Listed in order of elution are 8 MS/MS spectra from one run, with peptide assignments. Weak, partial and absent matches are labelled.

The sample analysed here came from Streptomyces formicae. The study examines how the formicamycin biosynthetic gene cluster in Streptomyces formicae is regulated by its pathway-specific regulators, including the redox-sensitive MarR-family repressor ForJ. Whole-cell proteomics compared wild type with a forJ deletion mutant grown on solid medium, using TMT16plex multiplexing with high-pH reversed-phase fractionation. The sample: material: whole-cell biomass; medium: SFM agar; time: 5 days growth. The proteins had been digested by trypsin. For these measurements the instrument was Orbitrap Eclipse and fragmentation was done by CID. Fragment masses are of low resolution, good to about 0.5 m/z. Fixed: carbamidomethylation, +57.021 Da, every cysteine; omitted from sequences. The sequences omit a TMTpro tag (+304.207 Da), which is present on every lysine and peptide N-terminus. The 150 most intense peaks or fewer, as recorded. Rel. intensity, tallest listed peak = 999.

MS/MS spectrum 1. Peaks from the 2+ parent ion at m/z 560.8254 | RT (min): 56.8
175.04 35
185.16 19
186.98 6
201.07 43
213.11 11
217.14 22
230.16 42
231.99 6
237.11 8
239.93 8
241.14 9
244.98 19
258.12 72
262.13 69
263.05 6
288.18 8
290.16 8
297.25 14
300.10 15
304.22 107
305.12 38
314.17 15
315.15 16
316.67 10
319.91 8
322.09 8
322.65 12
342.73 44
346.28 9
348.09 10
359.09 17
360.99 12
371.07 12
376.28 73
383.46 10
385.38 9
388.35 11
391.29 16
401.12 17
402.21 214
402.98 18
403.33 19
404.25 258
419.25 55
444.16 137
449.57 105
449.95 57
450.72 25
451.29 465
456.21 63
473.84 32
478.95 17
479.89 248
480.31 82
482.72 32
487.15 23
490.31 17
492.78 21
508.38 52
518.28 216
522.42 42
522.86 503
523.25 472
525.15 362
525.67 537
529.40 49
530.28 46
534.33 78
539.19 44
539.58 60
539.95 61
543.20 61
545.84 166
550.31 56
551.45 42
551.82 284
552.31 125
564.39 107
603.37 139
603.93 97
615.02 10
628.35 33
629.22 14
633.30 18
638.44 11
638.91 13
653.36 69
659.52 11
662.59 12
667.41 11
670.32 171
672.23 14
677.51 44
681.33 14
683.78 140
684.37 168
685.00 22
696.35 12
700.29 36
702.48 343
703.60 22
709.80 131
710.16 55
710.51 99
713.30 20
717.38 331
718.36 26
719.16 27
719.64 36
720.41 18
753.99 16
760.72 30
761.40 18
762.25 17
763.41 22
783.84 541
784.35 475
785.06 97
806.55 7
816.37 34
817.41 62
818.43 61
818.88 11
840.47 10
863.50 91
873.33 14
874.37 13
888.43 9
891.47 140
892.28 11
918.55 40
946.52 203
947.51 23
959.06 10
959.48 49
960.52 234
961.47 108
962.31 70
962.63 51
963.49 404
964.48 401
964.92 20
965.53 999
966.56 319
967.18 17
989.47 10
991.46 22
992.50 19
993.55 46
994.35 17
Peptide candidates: not identified
Precursor neutral mass: 1119.636 Da

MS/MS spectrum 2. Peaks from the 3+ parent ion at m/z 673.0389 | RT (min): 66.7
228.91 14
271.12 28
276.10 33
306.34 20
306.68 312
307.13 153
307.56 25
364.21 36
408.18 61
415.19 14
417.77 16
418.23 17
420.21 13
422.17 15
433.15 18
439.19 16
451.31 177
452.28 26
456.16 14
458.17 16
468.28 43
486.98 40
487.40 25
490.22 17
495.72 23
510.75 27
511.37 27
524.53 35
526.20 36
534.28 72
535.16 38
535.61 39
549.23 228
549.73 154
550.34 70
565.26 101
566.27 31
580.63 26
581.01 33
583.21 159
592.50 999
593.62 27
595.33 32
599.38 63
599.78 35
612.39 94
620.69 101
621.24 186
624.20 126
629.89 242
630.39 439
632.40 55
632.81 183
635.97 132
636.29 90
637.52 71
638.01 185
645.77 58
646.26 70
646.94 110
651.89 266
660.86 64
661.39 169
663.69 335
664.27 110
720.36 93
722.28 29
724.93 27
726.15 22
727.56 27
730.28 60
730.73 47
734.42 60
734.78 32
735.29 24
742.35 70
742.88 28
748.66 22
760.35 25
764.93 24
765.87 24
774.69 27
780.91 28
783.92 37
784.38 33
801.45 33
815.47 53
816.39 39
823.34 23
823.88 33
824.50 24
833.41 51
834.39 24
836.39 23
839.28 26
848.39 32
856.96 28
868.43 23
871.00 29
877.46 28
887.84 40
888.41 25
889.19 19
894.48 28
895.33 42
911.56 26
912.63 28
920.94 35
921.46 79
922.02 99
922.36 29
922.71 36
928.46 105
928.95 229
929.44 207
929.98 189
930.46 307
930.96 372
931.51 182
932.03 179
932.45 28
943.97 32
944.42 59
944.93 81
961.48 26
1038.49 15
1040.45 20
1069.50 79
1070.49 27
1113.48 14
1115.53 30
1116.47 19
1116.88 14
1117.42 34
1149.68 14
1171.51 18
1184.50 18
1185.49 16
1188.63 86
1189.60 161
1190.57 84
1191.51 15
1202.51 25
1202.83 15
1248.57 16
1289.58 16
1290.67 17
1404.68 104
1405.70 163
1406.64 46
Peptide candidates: unidentified
Precursor neutral mass: 2016.095 Da

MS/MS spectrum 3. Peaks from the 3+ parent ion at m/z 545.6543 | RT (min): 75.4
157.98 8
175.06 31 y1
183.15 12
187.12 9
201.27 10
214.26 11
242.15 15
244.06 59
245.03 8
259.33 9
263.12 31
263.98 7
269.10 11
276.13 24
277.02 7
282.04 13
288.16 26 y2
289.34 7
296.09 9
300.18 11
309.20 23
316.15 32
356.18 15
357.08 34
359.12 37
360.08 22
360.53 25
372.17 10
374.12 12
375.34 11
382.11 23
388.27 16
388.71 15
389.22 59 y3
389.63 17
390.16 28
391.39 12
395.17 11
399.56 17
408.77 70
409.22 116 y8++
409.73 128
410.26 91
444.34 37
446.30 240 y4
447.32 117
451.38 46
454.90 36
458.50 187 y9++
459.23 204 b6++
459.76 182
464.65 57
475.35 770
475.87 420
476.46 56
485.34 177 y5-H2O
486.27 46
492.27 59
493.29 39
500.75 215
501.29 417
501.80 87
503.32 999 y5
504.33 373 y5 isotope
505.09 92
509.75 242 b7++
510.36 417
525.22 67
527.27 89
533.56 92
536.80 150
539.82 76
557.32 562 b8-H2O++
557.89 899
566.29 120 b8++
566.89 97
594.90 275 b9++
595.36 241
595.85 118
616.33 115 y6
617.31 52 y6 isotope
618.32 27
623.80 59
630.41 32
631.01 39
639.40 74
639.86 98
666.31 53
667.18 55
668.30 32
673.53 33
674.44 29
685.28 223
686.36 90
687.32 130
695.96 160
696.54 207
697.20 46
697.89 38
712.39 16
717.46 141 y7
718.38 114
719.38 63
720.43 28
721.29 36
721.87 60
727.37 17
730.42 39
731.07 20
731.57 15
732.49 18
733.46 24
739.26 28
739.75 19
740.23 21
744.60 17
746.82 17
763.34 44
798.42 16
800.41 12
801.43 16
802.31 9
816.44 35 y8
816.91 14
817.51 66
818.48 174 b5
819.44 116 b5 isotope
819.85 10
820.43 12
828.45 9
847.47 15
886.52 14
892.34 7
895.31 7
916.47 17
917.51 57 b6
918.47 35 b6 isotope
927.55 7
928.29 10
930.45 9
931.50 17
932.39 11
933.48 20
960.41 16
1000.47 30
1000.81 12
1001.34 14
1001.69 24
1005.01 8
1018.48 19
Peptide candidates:
1) VEEGVVTLGGTIR picked at isotope +1, 0.90
Formula: C65[13C]7H125N17[15N]2O23
Precursor neutral mass: 1633.941 Da (M+1 peak)
Order not shown by the fragments: V1-G4

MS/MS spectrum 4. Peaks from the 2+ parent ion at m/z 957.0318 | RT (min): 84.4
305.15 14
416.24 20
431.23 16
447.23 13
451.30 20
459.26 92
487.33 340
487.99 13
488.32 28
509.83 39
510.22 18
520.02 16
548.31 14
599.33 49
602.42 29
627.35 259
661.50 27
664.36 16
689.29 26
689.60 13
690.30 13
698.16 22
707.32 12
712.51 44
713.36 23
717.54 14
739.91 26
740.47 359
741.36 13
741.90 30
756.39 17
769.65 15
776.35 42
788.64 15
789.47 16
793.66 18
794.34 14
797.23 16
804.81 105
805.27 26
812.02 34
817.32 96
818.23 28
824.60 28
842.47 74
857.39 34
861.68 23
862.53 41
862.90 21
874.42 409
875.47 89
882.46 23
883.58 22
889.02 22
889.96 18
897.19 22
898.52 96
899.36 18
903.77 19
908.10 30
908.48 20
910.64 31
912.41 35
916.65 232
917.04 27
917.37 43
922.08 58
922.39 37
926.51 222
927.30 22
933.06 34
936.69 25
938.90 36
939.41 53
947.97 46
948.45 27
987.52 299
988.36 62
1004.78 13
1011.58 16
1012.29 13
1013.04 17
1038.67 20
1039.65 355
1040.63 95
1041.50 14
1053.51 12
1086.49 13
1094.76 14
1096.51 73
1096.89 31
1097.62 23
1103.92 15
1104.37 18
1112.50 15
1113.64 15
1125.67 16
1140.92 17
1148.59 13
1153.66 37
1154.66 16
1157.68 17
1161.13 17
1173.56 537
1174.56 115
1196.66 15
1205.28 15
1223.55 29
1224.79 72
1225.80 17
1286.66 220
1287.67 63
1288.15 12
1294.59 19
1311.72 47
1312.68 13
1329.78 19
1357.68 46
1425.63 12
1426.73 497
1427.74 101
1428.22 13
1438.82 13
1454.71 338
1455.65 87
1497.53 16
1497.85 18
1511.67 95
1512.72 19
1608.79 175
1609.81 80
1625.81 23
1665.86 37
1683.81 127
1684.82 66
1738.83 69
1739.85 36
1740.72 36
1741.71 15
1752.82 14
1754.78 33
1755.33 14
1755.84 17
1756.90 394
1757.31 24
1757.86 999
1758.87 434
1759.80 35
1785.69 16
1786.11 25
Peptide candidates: no reliable match
Precursor neutral mass: 1912.049 Da

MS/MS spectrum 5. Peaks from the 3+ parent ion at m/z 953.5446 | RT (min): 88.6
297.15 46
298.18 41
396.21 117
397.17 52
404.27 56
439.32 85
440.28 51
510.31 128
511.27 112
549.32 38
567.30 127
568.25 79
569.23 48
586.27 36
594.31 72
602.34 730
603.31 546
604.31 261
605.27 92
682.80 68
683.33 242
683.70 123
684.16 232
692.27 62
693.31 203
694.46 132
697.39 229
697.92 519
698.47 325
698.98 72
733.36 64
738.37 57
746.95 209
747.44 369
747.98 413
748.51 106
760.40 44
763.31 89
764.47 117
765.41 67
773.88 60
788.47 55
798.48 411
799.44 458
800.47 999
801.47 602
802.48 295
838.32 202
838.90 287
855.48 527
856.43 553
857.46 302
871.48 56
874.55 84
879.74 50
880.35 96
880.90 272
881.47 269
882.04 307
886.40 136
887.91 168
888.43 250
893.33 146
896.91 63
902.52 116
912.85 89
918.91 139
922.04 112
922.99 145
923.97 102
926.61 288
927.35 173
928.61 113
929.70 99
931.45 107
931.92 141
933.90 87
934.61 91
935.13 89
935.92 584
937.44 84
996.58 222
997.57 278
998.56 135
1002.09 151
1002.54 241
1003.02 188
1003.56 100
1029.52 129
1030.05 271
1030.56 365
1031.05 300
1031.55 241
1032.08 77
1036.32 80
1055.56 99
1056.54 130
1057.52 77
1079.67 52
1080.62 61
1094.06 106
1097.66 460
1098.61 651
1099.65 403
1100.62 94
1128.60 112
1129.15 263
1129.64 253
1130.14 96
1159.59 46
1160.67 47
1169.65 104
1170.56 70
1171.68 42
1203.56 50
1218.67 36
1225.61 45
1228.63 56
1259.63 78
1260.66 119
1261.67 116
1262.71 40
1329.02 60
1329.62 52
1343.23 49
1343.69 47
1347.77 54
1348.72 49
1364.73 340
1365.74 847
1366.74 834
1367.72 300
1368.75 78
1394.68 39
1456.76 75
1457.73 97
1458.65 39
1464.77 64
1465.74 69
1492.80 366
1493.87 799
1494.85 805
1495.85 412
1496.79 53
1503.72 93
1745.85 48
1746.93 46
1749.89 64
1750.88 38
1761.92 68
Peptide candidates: unassigned
Precursor neutral mass: 2857.612 Da

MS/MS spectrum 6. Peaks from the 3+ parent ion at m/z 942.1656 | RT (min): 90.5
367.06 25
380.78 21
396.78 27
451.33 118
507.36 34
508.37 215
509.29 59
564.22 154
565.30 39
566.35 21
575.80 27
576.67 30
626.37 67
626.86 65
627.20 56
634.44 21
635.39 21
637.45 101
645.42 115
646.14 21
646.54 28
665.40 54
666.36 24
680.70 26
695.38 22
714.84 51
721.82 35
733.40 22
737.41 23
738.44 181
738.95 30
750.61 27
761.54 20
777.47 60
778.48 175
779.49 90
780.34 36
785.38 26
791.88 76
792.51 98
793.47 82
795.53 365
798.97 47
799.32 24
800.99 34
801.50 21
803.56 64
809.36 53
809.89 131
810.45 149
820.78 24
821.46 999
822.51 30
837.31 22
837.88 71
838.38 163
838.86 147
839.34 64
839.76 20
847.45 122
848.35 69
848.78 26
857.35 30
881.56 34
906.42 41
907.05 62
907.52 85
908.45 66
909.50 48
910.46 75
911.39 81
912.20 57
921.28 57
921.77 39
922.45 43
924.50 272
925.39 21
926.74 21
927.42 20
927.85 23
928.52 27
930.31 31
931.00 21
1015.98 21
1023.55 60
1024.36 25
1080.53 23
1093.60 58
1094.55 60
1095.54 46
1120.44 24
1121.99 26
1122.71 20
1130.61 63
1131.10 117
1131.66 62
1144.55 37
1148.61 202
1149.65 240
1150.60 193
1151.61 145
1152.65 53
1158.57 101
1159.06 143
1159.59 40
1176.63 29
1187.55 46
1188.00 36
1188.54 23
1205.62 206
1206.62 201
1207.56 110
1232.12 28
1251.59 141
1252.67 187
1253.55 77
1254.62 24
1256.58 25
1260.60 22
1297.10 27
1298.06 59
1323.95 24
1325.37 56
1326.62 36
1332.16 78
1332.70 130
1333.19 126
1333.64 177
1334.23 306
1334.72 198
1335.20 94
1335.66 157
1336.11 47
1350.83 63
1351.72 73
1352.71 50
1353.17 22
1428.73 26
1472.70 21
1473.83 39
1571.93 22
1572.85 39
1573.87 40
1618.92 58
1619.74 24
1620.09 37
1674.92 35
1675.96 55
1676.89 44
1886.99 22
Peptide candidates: no reliable match
Precursor neutral mass: 2823.475 Da

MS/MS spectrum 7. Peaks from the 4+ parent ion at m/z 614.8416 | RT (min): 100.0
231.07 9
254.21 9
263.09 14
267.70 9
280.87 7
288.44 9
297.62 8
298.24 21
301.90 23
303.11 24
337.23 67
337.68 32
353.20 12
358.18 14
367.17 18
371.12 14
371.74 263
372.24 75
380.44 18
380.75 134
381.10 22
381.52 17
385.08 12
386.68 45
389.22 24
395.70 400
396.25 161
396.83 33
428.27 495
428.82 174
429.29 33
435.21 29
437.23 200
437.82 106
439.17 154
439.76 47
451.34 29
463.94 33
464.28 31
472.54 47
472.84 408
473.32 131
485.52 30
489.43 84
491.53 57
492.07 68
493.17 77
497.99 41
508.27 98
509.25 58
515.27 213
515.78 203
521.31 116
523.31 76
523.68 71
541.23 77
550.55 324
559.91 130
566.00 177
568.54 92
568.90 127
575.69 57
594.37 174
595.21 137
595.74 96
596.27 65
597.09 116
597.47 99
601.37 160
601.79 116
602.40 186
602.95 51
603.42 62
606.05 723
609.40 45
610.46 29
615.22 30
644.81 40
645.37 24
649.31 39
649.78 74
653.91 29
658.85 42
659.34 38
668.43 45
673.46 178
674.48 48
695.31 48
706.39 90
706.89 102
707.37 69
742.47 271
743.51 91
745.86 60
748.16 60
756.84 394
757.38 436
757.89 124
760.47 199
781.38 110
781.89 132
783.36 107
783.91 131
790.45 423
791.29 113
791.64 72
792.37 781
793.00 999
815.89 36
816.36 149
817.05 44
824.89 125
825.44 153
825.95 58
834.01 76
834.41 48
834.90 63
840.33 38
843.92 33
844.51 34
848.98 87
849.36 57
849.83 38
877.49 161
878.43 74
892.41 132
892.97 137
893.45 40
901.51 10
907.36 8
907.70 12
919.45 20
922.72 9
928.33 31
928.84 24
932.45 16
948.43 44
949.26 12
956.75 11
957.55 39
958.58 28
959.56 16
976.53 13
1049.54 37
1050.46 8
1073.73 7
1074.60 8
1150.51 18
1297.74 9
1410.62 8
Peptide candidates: no peptide assigned
Precursor neutral mass: 2455.337 Da

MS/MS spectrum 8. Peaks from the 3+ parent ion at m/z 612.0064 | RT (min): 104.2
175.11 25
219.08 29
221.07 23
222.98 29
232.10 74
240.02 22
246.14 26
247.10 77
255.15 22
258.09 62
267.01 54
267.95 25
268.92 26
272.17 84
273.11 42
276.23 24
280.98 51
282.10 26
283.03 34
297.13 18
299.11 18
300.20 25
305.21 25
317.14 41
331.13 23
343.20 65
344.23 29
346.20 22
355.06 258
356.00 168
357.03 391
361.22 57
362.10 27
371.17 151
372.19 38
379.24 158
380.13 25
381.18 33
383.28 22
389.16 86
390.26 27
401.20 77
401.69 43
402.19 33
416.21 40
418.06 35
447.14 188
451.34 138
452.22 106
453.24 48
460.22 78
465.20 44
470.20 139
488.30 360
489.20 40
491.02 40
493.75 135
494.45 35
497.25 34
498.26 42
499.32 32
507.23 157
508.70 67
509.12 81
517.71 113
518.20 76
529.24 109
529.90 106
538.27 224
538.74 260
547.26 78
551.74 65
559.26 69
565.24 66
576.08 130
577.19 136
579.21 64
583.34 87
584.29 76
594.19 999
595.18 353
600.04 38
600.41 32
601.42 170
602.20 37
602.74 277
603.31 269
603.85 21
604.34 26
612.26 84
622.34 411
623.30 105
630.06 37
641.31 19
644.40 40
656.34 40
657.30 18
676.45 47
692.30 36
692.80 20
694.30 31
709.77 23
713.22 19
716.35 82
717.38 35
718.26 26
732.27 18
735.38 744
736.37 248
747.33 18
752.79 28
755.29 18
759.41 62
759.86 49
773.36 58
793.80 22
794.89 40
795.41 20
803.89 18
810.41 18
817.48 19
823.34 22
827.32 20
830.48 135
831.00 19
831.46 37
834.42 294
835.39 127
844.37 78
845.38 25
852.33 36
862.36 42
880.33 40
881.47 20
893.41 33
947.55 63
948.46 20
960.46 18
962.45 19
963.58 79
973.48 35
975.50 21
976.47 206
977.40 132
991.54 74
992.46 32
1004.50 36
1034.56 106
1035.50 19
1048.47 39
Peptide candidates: no confident match
Precursor neutral mass: 1832.997 Da